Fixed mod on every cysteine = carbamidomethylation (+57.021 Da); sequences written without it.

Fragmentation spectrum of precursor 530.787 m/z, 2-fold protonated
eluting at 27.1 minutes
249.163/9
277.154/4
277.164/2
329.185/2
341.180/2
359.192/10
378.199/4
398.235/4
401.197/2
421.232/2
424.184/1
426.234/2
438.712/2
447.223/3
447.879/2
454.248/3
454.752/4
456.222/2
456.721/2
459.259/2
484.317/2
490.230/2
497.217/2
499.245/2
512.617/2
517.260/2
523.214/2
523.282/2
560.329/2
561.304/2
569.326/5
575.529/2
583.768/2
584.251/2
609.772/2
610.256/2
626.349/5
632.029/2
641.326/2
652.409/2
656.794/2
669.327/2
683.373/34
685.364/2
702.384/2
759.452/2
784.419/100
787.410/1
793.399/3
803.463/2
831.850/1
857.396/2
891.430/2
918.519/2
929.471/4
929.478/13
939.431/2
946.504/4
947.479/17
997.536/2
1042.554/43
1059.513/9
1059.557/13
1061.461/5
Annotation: 359.192 -> y3, 569.326 -> y5, 626.349 -> y6, 683.373 -> y7, 784.419 -> y8, 947.479 -> y9, 277.154 -> b2, 378.199 -> b3, 702.384 -> b7, 341.180 -> y3-H2O, 929.471 -> y9-H2O, 249.163 -> a2
Best hit: LYTGGPLPDK, probability 99%
Modifications: none | Share of listed intensity explained: 52% | Backbone bonds with an ion: 6 of 9 | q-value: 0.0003 | Neutral mass: 1059.559 Da

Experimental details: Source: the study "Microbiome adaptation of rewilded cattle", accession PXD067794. Organism(s): Bos taurus. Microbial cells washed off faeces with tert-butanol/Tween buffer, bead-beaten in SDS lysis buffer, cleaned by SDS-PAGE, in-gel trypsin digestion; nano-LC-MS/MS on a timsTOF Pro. Sample conditions: material: feces; setting: rewilded free-ranging herd, forest and coastal foraging; extract: microbial cell protein, in-gel tryptic digest. The digesting enzyme was trypsin. Acquired on timsTOF Pro.